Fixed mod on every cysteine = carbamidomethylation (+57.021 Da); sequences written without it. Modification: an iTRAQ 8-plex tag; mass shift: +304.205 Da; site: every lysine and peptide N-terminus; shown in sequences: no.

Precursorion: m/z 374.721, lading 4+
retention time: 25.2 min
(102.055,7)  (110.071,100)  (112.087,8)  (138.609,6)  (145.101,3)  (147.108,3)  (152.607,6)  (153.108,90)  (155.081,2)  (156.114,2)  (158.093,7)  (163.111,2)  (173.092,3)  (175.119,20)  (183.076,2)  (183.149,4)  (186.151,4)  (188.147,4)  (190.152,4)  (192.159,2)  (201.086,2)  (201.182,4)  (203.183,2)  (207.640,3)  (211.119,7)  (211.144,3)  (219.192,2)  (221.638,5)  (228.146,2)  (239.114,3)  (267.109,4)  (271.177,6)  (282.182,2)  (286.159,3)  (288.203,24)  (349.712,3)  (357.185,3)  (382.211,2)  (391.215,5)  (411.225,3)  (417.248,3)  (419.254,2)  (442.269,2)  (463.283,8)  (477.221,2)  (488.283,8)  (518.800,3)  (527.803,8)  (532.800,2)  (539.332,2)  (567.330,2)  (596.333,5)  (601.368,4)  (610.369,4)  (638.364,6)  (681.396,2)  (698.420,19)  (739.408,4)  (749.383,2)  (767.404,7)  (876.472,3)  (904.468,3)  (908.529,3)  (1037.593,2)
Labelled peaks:
- 175.119: y1
- 288.203: y2
- 417.248: y3
- 488.283: y4
- 601.368: y5
- 698.420: y6
- 349.712: y6++
- 463.283: y8++
- 527.803: y9++
- 442.269: b1
- 221.638: b1++
- 286.159: b2++
- 158.093: y1-NH3
- 271.177: y2-NH3
- 681.396: y6-NH3
- 419.254: y7-NH3++
- 908.529: y8-NH3
- 518.800: y9-H2O++
- 391.215: b4-NH3++
- 596.333: b8-NH3++
- 173.092: internal EA-CO
- 183.076: internal EA-H2O
- 183.149: internal PL-CO
- 201.086: internal EA
- 211.144: internal PL
- 228.146: internal AR
- 282.182: internal PLA
- 357.185: internal EAR
- 411.225: internal PLAE
- 102.055: Imm-E
- 110.071: Imm-H
- 112.087: Imm-R-NH3
Peptide matches:
1. HEARPLAELR | near certain, 99%
Mods: only the fixed ones | Explained intensity: 59% | Source protein: Protein PML (PML, A0A8C2P6G4) | Location: 170-179 | Residues whose order the peaks leave open: A3-R4

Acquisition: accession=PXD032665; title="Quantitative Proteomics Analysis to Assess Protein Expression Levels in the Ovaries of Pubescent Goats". Source organism: Capra hircus. Conditions of this sample: strain: Anhui white goat; material: ovary; itraq mix: prepubertal and pubertal ovaries. Protease for the digest: trypsin. The data come from Q Exactive HF.